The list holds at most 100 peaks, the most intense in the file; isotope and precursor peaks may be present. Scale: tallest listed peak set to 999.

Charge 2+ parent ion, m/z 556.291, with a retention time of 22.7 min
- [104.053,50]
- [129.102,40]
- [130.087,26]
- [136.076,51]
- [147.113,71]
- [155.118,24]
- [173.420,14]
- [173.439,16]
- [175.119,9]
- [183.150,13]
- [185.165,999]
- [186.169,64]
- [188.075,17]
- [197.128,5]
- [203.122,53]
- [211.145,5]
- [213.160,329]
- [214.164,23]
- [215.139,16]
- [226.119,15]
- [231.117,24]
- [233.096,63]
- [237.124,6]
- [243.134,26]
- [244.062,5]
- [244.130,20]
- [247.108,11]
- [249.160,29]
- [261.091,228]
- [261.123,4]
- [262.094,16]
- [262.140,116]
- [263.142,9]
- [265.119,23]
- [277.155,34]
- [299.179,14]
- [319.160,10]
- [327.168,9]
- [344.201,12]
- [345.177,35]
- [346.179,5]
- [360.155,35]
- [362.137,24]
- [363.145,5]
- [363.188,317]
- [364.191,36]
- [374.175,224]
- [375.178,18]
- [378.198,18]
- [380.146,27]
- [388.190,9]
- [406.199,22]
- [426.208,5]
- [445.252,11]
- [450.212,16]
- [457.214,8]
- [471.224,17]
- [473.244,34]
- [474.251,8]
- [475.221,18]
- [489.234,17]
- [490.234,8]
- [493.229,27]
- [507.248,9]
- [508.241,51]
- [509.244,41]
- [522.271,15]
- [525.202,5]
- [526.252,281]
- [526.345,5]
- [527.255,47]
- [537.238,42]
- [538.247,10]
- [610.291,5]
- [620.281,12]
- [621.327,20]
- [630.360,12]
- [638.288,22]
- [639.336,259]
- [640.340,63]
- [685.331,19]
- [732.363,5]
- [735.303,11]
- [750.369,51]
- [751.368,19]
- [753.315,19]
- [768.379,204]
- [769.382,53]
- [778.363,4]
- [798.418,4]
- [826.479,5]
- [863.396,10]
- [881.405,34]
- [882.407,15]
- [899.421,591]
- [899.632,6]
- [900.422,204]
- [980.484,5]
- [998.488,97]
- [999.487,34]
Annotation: 147.113 y1 +K, 262.140 y2 +D, 363.188 y3 +T, 526.252 y4 +Y, 639.336 y5 +L, 768.379 y6 +E, 899.421 y7 +M, 450.212 y7^2, 998.488 y8 +V, 213.160 b2 +IV, 344.201 b3 +M, 473.244 b4 +E, 129.102 y1-H2O, 130.087 y1-NH3, 244.130 y2-H2O, 345.177 y3-H2O, 508.241 y4-H2O, 621.327 y5-H2O, 750.369 y6-H2O, 881.405 y7-H2O, 980.484 y8-H2O, 185.165 a2, 445.252 a4, 203.122 VM-CO internal, 215.139 EL-CO internal, 231.117 VM internal, 233.096 ME-CO internal, 237.124 YT-CO internal, 243.134 EL internal, 247.108 YT-H2O internal, 249.160 LY-CO internal, 261.091 ME internal, 265.119 YT internal, 277.155 LY internal, 362.137 YTD-H2O internal, 374.175 MEL internal, 380.146 YTD internal, 388.190 ELY-H2O internal, 406.199 ELY internal, 493.229 LYTD internal, 507.248 ELYT internal, 537.238 MELY internal, 104.053 imm. M, 136.076 imm. Y, 186.169 a2 13C, 214.164 b2 13C, 262.094 ME internal 13C, 263.142 y2 13C, 346.179 y3-H2O 13C, 364.191 y3 13C, 375.178 MEL internal 13C, 474.251 b4 13C, 527.255 y4 13C, 640.340 y5 13C, 751.368 y6-H2O 13C, 769.382 y6 13C, 882.407 y7-H2O 13C, 900.422 y7 13C, 999.487 y8 13C
Candidate sequences:
1. IVMELYTDK, high, 99%
PTMs: none
Elemental formula: C50H82N10O16S
Theoretical neutral mass: 1110.5631 Da
Matched intensity: 91%
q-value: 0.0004
Neutral mass: 1110.567 Da

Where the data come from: Taxonomy: Arabidopsis thaliana. Conditions of this sample: strain: T87 cell line; material: cultured cells; genotype: stably expressing 3xFLAG-10xHis-NRPE1 and GFP; extract: anti-FLAG affinity purified Pol V complex; medium: JPL3 medium. The protease here was trypsin. Mass spectrometer Q Exactive, fragmentation HCD.